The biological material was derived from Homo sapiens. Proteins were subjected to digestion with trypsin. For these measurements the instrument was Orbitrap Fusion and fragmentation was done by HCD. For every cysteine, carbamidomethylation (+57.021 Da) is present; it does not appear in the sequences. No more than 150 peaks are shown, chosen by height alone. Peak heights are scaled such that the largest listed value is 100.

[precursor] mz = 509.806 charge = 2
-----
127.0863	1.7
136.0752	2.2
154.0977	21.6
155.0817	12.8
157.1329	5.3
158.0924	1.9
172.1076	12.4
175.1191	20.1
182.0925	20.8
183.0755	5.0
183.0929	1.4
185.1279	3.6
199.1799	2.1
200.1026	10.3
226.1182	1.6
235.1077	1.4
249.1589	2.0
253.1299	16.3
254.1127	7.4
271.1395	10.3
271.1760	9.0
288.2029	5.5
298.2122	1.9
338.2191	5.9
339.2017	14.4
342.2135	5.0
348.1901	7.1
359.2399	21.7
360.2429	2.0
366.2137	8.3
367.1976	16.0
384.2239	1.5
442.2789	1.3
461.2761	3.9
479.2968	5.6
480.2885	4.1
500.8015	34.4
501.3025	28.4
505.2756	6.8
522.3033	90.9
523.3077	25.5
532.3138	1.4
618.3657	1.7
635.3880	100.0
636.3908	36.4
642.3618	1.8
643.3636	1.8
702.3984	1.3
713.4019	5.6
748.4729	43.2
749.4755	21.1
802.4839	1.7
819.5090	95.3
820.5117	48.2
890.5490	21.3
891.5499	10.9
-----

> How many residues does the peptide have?
Number of residues: 9.

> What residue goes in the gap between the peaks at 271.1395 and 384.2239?
gap=113.0844; residue=leucine or isoleucine (L/I); residue mass=113.0841

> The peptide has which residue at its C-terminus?
The residue is arginine (R).

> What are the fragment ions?
y1 +R (175.1191) | y2 +L (288.2029) | y3 +A (359.2399) | y4 +Y (522.3033) | y5 +L (635.3880) | y6 +L (748.4729) | y7 +A (819.5090) | y8 +A (890.5490) | b2 +QA (200.1026) | b3 +A (271.1395) | b4 +L (384.2239) | y1-NH3 (158.0924) | y2-NH3 (271.1760) | y3-NH3 (342.2135) | y4-NH3 (505.2756) | y5-NH3 (618.3657) | y7-NH3 (802.4839) | b2-H2O (182.0925) | b2-NH3 (183.0755) | b3-H2O (253.1299) | b3-NH3 (254.1127) | b4-H2O (366.2137) | b4-NH3 (367.1976) | b5-H2O (479.2968) | b6-H2O (642.3618) | b7-H2O (713.4019) | a2 (172.1076) | precursor-H2O++ (500.8015) | int AL-CO (157.1329) | int AL (185.1279) | int YA (235.1077) | int ALL (298.2122) | int LYA (348.1901) | int ALLY (461.2761) | imm Y (136.0752) | y3 M+1 (360.2429) | precursor-H2O++ M+1 (501.3025) | y4 M+1 (523.3077) | y5 M+1 (636.3908) | y6 M+1 (749.4755) | y7 M+1 (820.5117) | y8 M+1 (891.5499)

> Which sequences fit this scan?
QAALLYALR
Conf.: 0.99

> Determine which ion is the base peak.
The peak at m/z 635.3880 belongs to y5, i.e. the last 5 residues (LYALR), charge 1+.

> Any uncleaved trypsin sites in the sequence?
No.

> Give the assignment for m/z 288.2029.
Assignment for m/z 288.2029: y2, i.e. the last 2 residues (LR), charge 1+.

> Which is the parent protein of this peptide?
Sestrin-2 (SESN2, P58004), residues 465 to 473.